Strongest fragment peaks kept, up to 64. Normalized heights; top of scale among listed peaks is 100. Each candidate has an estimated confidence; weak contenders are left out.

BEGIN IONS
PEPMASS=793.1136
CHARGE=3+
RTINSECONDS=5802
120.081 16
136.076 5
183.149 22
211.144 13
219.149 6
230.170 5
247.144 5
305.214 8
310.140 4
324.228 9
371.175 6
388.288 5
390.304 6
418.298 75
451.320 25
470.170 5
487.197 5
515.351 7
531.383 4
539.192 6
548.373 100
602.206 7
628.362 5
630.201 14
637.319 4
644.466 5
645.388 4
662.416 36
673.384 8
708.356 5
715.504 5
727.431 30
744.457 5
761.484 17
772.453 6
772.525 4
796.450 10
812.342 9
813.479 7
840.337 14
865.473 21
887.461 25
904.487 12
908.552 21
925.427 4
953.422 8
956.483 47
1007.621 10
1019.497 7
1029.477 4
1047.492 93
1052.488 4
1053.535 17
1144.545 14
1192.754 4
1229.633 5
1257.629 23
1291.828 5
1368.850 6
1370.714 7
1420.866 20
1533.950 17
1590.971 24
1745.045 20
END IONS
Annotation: y1 451.320, y2 548.373, y3 662.416, y4 761.484, y5 908.552, y6 1007.621, b1 418.298, b2 515.351, b4 727.431, b5 887.461, b6 1047.492, b7 1144.545, b8 1257.629, b9 1370.714, y3-NH3 645.388, y4-NH3 744.457, b6-H2O 1029.477, a1 390.304, a6 1019.497, a8 1229.633, internal-PL-CO 183.149, internal-PL 211.144, internal-VF-CO 219.149, internal-VF 247.144, internal-PPD 310.140, internal-PLL 324.228, internal-C[+57.0215]PL 371.175, internal-PPDC[+57.0215] 470.170, internal-PPDC[+57.0215]C[+57.0215] 630.201, imm F 120.081, tag ion 305.214
Assignment: [+304.2071]-LPPDC[+57.0215]C[+57.0215]PLLVFVNPK[+304.2071]
Confidence in the match: secure
Mods: a TMTpro tag on the N-terminus, carbamidomethylation on C5, carbamidomethylation on C6 and a TMTpro tag on K15
Calculated mass: 2376.3195 Da
Error: -0.2 ppm
Share of listed intensity explained: 65%
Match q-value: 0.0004
Source protein: Diacylglycerol kinase theta (Dgkq, D3ZEY4)
Protein's organism: Rattus norvegicus
Neutral mass: 2376.319 Da

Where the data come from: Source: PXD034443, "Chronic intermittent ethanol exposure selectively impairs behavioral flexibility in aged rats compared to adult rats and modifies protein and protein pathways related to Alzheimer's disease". Sample species: Rattus norvegicus. Conditions of this sample: material: hippocampus; time: young adult (8 weeks old at start); tmt mix: ethanol gavage and water gavage rats; fraction: 18. Proteins were proteolysed with trypsin. Instrument of acquisition: Q Exactive HF.